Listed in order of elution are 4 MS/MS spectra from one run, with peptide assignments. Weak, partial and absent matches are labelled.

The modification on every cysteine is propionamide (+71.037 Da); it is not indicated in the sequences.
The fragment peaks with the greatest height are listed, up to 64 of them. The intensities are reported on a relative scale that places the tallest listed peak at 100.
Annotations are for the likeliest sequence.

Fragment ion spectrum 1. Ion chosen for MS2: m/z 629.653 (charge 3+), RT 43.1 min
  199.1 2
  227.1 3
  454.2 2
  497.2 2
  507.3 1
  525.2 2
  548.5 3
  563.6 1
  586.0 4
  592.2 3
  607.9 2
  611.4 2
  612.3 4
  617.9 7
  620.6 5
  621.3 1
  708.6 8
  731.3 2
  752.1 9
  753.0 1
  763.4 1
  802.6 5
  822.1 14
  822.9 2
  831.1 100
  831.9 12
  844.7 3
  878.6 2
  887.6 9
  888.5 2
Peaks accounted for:
y12^2	708.6
y13^2 +S	752.1
y14^2 +T	802.6
y15^2 +G	831.1
y16^2 +L	887.6
b2 +IL	227.1
y15-H2O^2	822.1
a2	199.1
First choice: ILGTSPDSIDLAEDRER
Certainty: 60%
Could also be: ILGTSPDSIDIAEDRER - 25%
The I/L forms fit the peaks equally well.

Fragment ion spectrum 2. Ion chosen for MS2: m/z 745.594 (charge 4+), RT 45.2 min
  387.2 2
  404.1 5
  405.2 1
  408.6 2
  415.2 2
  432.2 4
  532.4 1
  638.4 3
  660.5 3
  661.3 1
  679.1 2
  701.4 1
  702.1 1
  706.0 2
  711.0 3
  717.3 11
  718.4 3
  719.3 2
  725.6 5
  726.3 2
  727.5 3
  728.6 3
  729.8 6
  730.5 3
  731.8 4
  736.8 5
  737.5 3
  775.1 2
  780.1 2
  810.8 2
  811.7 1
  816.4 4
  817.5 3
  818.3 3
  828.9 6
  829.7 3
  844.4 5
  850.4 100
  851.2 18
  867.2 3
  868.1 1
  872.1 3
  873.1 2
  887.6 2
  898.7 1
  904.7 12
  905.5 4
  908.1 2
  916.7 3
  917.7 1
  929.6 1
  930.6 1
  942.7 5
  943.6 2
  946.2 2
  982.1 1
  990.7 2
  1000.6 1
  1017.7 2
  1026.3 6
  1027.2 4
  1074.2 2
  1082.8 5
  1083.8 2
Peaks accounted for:
y6	660.5
y7 +G	717.3
y8 +V	816.4
y14^2	711.0
y15^2 +Q	775.1
y17^2 +GH	872.1
y24^3	850.4
y25^3 +Y	904.7
b4	432.2
b18^2	990.7
y6 M+1	661.3
y7 M+1	718.4
First choice: GPNYPNYAM[+15.9949]NVGHQGEYAAIVGGAHYGR
Certainty: 98%
PTMs: oxidation on M9 | Formula: C131H187N39O40S | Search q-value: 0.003

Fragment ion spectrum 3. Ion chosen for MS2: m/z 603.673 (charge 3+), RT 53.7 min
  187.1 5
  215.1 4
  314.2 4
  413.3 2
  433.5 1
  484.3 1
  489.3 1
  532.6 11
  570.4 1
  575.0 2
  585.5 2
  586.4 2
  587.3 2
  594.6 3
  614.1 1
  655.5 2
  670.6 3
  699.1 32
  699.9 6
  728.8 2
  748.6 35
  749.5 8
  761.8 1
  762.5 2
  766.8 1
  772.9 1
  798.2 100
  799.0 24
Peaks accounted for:
y11^2	670.6
y12^2 +G	699.1
y13^2 +V	748.6
y14^2 +V	798.2
y14^3	532.6
b2 +TI	215.1
b3 +V	314.2
a2	187.1
First choice: TIVVGLDMAHEVLQKR
Certainty: 90%
PTMs: none | Formula: C79H137N23O23S | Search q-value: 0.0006

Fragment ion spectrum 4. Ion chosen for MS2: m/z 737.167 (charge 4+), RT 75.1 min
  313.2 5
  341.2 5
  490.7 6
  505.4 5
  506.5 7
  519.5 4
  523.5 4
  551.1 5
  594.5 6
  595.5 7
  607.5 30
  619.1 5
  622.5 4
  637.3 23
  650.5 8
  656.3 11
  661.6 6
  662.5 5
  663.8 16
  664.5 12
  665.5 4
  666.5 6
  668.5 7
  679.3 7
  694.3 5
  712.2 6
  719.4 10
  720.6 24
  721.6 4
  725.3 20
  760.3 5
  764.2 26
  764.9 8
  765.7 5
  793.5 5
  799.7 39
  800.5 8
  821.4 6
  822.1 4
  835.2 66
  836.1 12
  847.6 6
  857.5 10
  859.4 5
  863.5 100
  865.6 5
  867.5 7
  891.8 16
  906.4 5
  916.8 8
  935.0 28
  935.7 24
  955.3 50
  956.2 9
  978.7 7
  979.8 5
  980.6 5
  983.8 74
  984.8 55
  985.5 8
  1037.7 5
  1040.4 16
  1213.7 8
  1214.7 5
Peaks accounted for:
y13^2	764.9
y14^2 +L	821.4
y17^2 +PGI	955.3
y17^3	637.3
y18^2 +G	983.8
y18^3	656.3
y19^2 +L	1040.4
y24^3	863.5
b7	668.5
b9 +AQ	867.5
b10 +L	980.6
b11 +G	1037.7
b4-H2O	341.2
First choice: ETGAPLVAQLGPGILTQIYDGIQRPLPK
Certainty: 90%
PTMs: none | Formula: C134H221N35O39 | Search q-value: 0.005

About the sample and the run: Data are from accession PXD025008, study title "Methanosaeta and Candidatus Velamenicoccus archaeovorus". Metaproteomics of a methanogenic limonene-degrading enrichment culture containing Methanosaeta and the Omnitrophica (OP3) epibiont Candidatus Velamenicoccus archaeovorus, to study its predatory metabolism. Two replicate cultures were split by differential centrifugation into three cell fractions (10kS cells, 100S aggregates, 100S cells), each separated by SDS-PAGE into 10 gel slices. Conditions of this sample: run type: fraction series; organism: Methanosaeta and Candidatus Velamenicoccus archaeovorus (enrichment culture); material: cells; medium: methanogenic medium with limonene as carbon source; fraction: gel slice 02. Proteins were proteolysed with trypsin. MS instrument: LTQ Orbitrap Velos | fragmentation: CID. Low-resolution MS/MS; allow 0.5 m/z on fragment masses.